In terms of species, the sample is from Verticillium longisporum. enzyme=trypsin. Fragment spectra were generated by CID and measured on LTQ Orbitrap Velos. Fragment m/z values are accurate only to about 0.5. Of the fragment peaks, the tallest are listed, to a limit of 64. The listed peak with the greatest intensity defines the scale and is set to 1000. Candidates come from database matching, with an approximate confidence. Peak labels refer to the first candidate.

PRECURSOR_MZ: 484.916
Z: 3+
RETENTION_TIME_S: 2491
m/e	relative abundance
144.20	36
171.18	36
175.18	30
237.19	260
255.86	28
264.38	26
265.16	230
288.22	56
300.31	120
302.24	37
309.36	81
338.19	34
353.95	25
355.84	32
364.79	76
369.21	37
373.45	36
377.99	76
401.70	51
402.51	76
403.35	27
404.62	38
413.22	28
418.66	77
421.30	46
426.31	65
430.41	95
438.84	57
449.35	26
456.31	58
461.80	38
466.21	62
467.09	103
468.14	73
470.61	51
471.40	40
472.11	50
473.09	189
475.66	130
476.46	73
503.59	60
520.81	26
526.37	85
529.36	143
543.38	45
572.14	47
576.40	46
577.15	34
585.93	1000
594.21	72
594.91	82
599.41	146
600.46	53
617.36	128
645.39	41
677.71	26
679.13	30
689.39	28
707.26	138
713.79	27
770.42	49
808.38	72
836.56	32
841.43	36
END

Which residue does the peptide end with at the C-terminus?
Arginine, written R.

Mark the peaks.
y1 175.18
y2 288.22
y5 617.36
y5(2+) 309.36
y7(2+) 430.41
y10(2+) 594.91
b2 265.16
b5 594.21
b6 707.26
b8(2+) 475.66
b9(2+) 526.37
y5-H2O 599.41
y9-H2O(2+) 529.36
y10-H2O(2+) 585.93
a2 237.19
y5-H2O 13C 600.46

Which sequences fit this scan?
TYLSELENTNIR (confidence 99%)

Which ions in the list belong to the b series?
b2, b5, b6, b8 and b9.

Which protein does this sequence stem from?
Amidase domain-containing protein (BN1708_009017, A0A0G4KEU3), residues 404 to 415 (shared; other genes: 5).